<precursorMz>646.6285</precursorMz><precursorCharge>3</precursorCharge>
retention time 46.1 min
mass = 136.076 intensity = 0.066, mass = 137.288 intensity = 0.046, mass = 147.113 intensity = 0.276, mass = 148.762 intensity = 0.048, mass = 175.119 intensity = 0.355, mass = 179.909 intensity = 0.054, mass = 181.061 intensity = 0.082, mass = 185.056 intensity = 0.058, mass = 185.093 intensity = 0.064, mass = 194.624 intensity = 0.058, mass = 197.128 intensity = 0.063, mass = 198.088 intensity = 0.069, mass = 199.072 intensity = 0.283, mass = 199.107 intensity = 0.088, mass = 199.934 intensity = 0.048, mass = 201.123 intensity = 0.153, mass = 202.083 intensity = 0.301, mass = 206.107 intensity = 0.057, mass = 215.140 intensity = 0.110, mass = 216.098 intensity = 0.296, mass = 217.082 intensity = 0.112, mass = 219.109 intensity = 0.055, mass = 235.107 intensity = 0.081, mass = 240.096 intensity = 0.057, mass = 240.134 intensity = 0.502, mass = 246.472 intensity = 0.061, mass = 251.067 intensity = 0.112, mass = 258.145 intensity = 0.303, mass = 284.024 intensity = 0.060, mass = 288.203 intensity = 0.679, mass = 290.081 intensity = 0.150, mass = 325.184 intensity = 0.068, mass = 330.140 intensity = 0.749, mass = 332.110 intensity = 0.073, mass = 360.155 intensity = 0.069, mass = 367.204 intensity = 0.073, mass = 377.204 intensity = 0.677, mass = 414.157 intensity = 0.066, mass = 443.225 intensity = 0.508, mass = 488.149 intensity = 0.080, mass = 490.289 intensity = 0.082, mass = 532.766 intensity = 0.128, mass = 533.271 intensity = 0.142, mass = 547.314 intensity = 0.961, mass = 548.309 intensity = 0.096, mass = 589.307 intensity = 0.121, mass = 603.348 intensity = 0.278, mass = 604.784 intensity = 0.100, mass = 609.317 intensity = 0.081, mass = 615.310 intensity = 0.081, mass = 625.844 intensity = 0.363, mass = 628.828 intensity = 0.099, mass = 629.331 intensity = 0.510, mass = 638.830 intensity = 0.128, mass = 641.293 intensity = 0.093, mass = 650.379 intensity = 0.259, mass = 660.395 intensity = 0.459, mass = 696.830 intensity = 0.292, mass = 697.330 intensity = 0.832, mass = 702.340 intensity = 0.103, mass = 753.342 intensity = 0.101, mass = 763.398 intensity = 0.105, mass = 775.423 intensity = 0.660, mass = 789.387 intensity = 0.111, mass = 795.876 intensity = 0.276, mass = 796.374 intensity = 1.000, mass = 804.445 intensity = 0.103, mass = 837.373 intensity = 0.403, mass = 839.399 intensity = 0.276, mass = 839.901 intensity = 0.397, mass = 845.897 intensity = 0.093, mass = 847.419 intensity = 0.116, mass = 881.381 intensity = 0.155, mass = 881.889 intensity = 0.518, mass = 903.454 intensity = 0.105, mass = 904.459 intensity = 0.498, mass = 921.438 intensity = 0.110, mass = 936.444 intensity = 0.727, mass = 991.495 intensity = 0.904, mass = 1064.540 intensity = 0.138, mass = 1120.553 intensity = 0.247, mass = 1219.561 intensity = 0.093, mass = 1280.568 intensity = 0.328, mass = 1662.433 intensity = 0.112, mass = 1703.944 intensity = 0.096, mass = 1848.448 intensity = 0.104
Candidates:
1. SNQISQC[Carbamidomethyl]ESEDLGITEK (confidence 99%)
Modifications: carbamidomethylation on C7; Elemental formula: C77H128N22O34S; Error: -2.4 ppm; Taxon: Homo sapiens; Precursor neutral mass: 1936.864 Da
Assignments:
m/z 147.113: y1
m/z 185.056: b2-NH3
m/z 197.128: int(IT-H2O)
m/z 198.088: int(SQ-H2O)
m/z 199.072: int(ES-H2O)
m/z 201.123: int(IS)
m/z 202.083: b2
m/z 215.140: int(IT)
m/z 216.098: int(SQ)
m/z 217.082: int(ES)
m/z 258.145: y2-H2O
m/z 290.081: int(C[Carbamidomethyl]E)
m/z 330.140: b3
m/z 332.110: int(SED)
m/z 377.204: y3
m/z 443.225: b4
m/z 490.289: y4
m/z 547.314: y5
m/z 641.293: b6-NH3
m/z 660.395: y6
m/z 775.423: y7
m/z 795.876: y14-H2O^2+
m/z 796.374: y14-NH3^2+
m/z 904.459: y8
m/z 991.495: y9
m/z 1120.553: y10
m/z 1280.568: y11

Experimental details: Derived from Homo sapiens. Recorded for this sample: strain: U2OS; treatment: untreated; time: 0 h; extract: His10-SUMO-2 conjugate purification (denaturing). Enzymatic digestion was performed using trypsin. Fragmentation: HCD.